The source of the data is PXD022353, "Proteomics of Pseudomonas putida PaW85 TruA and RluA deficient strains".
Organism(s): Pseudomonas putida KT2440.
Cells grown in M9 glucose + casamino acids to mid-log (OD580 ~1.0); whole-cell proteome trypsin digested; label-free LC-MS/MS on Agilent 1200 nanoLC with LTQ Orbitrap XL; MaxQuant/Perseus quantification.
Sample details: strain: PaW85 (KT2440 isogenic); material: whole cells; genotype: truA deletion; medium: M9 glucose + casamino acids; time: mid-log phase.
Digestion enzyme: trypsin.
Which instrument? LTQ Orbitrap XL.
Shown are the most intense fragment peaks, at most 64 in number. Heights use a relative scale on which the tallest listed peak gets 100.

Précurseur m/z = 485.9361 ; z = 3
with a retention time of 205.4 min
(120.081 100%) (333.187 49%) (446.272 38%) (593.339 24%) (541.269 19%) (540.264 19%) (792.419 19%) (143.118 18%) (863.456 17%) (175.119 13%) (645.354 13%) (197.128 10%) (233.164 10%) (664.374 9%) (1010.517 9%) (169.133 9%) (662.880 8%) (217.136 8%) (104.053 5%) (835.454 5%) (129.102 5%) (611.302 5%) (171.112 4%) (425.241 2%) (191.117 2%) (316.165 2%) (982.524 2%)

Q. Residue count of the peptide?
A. 12 residues.

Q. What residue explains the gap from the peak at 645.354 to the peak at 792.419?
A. The peaks are 147.065 apart, matching phenylalanine (F) with residue mass 147.068.

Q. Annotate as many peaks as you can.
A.
y1	175.119
y3	333.187
y4	446.272
y5	593.339
y6	664.374
y11(2+)	662.880
b5	645.354
b6	792.419
b7	863.456
b8	1010.517
y3-NH3	316.165
a8	982.524
int IG-CO	143.118
int IG	171.112
imm. M	104.053
imm. F	120.081

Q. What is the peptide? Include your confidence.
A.
#1 MFRPLFAFIGTR: 99%

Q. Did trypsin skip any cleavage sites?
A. There are none.